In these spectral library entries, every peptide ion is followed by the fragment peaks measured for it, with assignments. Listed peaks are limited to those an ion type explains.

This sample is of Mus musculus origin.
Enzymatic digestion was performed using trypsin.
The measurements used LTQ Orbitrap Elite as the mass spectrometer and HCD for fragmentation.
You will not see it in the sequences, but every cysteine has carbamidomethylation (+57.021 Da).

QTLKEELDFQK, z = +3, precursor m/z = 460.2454
	120.080/0.20 immonium F
	129.102/0.46 y1-H2O
	130.086/0.07 y1-NH3
	147.113/0.21 y1
	258.144/0.08 y2-NH3
	269.137/0.06 y4 2+
	325.188/0.06 b3-H2O
	343.198/0.69 b3
	422.240/0.24 y3
	454.243/1.00 precursor-H2O 3+
	470.241/0.07 b8-H2O 2+
	518.771/0.10 y8 2+
	537.268/0.37 y4
	575.310/0.12 y9 2+
	650.348/0.15 y5
	712.354/0.20 b6-NH3
	779.389/0.07 y6
	908.434/0.07 y7
Conf.: 0.99